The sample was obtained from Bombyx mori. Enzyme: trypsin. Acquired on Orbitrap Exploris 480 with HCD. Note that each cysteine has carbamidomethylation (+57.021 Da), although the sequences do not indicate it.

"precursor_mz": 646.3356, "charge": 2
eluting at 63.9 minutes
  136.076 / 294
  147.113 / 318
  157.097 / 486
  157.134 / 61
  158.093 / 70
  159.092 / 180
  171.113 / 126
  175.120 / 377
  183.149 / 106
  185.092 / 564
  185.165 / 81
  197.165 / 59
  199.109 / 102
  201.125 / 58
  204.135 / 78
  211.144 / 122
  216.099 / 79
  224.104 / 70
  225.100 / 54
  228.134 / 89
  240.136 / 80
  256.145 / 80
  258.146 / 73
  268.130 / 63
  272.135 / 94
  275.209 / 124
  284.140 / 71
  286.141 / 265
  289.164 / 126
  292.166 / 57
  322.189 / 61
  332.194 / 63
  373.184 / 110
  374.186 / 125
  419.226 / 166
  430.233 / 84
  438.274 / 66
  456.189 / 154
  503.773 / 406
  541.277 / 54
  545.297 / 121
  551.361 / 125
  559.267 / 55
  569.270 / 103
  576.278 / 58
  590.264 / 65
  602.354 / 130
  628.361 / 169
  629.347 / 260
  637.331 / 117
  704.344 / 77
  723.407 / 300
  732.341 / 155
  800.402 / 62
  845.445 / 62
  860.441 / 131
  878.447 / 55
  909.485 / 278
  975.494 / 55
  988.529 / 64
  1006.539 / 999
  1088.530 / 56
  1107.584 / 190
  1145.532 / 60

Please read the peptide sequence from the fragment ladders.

A precursor at m/z 646.3356 with charge 2+ means a neutral mass of 1290.657 Da.

y ions: C-terminus first, starting mass water plus a proton (19.018):
y1 147.113: +128.095 = K
y2 275.209: +128.096 = K
y3 438.274: +163.065 = Y
y4 551.361: +113.087 = L/I
y6 723.407: +172.046 = tentatively D + G, order unknown
y7 909.485: +186.078 = W
y8 1006.539: +97.054 = P
y9 1107.584: +101.045 = T
Last y ion to MH+: 184.08 = tentatively P + S, order unknown

For the b series, read from the N-terminus and start from a proton (1.007):
b2 185.092: +184.085 = tentatively P + S, order unknown
b3 286.141: +101.049 = T
b5 569.270: +283.129 = tentatively P + W, order unknown

These singly charged ions give only part of the sequence: [gap 184.085]TPW[gap 172.046]LYKK. L is written for L/I.

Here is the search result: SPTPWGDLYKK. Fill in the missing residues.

SP weighs 184.085, for the gap of 184.085.
GD weighs 172.048, for the gap of 172.046.
Peptide mass: 1290.661 Da (calculated).

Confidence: firm
Fragment assignments: 136.076 imm(Y); 147.113 y(1); 157.097 a(2); 159.092 imm(W); 171.113 internal-PT-28; 185.092 b(2); 199.109 internal-PT; 256.145 internal-PW-28; 258.146 a(3); 268.130 b(3)-18; 275.209 y(2); 284.140 internal-PW; 286.141 b(3); 292.166 internal-YK; 438.274 y(3); 456.189 internal-PWGD; 503.773 y(8)^2; 541.277 a(5); 545.297 y(9)-18^2; 551.361 y(4); 569.270 b(5); 637.331 precursor-18^2; 723.407 y(6); 732.341 internal-PWGDLY; 909.485 y(7); 988.529 y(8)-18; 1006.539 y(8); 1107.584 y(9)